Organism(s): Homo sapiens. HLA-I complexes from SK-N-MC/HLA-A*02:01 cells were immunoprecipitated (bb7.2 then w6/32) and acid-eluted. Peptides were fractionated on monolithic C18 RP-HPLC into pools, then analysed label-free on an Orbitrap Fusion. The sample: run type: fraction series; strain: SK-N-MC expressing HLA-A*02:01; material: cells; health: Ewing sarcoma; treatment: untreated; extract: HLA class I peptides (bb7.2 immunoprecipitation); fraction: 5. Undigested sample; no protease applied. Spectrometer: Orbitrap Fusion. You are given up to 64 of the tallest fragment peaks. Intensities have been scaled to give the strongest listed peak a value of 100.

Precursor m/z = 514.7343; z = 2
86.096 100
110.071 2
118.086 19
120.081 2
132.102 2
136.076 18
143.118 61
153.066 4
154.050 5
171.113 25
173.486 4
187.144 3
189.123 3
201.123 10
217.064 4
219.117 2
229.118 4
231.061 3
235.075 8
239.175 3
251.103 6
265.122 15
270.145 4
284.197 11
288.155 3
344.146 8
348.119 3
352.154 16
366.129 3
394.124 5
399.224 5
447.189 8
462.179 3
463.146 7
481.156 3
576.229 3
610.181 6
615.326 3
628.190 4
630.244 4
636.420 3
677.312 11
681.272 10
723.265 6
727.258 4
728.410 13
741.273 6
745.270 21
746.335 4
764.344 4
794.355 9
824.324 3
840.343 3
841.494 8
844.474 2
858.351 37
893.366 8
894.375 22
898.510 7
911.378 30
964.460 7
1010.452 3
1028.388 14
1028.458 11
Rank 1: GLIDDYSM(+15.99)V (confidence 0.99)
Molecular formula: C44H69N9O17S
Calculated monoisotopic mass: 1027.4532 Da
Mass error: +0.8 ppm
From protein: GPN-loop GTPase 3 (GPN3, Q9UHW5)
Residues: 220-228
Ions assigned:
* 86.096 = Imm-L/I
* 118.086 = y1
* 136.076 = Imm-Y
* 143.118 = a2
* 171.113 = b2
* 201.123 = y2-CH4SO
* 217.064 = internal SM(+15.99)-H2O
* 229.118 = internal ID
* 231.061 = internal DD
* 235.075 = internal SM(+15.99)
* 251.103 = internal YS
* 265.122 = y2
* 284.197 = b3
* 288.155 = y3-CH4SO
* 344.146 = internal IDD
* 348.119 = internal DYS-H2O
* 352.154 = y3
* 366.129 = internal DYS
* 394.124 = internal DDY
* 399.224 = b4
* 481.156 = internal DDYS
* 630.244 = y5
* 677.312 = b6
* 681.272 = y6-CH4SO
* 727.258 = y6-H2O
* 745.270 = y6
* 746.335 = b7-H2O
* 764.344 = b7
* 794.355 = y7-CH4SO
* 840.343 = y7-H2O
* 858.351 = y7
* 893.366 = b8-H2O
* 911.378 = b8
* 1028.458 = precursor